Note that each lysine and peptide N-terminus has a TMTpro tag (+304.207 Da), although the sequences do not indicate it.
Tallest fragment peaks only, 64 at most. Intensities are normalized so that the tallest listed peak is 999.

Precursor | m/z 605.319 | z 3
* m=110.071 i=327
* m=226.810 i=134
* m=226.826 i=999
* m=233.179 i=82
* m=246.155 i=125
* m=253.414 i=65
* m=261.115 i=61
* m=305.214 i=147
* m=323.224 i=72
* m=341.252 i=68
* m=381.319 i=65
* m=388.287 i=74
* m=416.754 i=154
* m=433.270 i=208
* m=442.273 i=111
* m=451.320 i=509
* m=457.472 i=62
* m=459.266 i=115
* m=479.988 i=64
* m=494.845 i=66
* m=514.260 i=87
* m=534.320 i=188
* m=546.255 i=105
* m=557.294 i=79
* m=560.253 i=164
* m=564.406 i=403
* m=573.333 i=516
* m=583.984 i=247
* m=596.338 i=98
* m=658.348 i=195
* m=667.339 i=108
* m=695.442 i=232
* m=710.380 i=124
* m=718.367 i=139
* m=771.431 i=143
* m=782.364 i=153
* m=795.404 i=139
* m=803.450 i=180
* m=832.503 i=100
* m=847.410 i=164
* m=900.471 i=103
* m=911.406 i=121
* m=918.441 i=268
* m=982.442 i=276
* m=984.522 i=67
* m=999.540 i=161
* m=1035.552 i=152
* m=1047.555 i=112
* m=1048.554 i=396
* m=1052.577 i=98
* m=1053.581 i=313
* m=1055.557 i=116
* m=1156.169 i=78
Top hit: SM(ox)GADEAHMIK [99%]
Modifications: oxidation on M2
Elemental formula: C64[13C]14H130N16[15N]4O24S2
Share of listed intensity explained: 38%
Taxon: Bdellovibrio bacteriovorus
Precursor neutral mass: 1812.935 Da
Stretches of unproven order: S1-A4
Matched peaks:
| m/z | ion |
|---|---|
| 110.071 | imm H |
| 305.214 | intact tag |
| 416.754 | y4++ |
| 451.320 | y1 |
| 560.253 | b8++ |
| 564.406 | y2 |
| 583.984 | p-CH4SO+++ |
| 667.339 | b4 |
| 695.442 | y3 |
| 718.367 | b5-CH4SO |
| 782.364 | b5 |
| 832.503 | y4 |
| 847.410 | b6-CH4SO |
| 911.406 | b6 |
| 918.441 | b7-CH4SO |
| 982.442 | b7 |

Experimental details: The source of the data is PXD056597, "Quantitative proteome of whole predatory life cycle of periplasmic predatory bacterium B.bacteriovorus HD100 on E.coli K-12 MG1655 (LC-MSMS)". This sample is of Bdellovibrio bacteriovorus HD100 origin. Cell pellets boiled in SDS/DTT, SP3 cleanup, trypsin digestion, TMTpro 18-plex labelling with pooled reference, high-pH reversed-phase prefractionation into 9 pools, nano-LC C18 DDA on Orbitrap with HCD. Sample details: strain: HD100 and K-12 MG1655; material: cell pellet; genotype: wild type; medium: Ca/HEPES buffer. The proteins were cleaved with trypsin. Mass spectrometer: Orbitrap Fusion Lumos.